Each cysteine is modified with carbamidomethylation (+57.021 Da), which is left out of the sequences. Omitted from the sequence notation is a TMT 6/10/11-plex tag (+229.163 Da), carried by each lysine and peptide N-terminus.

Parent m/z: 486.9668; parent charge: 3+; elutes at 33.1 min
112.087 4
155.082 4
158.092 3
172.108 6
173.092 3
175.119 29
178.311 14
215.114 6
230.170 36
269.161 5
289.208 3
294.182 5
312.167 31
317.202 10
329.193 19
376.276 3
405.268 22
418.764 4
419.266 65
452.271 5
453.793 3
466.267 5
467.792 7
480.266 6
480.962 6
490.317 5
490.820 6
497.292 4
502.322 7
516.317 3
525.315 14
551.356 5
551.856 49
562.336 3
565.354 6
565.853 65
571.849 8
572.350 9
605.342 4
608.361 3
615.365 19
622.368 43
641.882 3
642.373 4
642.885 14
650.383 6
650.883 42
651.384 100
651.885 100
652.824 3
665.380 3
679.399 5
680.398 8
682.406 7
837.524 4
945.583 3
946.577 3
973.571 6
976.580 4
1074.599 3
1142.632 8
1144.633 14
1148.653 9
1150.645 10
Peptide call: SYKPPVPGR (prob. 99%)
Modified residues: only the fixed ones
Chemical formula: C62[13C]8H113N15[15N]2O16
Precursor error: +1.7 ppm
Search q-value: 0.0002
Order not shown by the fragments: P7-G8
Assignments: 419.27 [b3²⁺], 565.85 [b6²⁺], 622.37 [y6], 230.17 [whole tag], 312.17 [y3-NH3], 175.12 [y1], 329.19 [y3], 525.32 [y5], 642.89 [b8²⁺], 317.20 [b1], 572.35 [y8²⁺+i], 571.85 [y8²⁺], 467.79 [b4²⁺], 480.27 [b2], 215.11 [y2-NH3], 480.96 [prec-H2O³⁺], 490.82 [y7²⁺+i], 452.27 [a2], 294.18 [int PPV], 490.32 [y7²⁺], 837.52 [b3], 605.34 [y6-NH3], 112.09 [immonium R-NH3], 158.09 [y1-NH3], 289.21 [a1], 516.32 [b5²⁺]

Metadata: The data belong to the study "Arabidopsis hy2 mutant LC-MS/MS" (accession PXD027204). Organism: Arabidopsis thaliana. Experimental condition: strain: Col-4; material: seedlings; genotype: wild type; medium: half-strength Murashige and Skoog, 1% sucrose, agar; fraction: 5. Enzyme: trypsin. MS2 spectra: HCD, acquired on Orbitrap Fusion Lumos.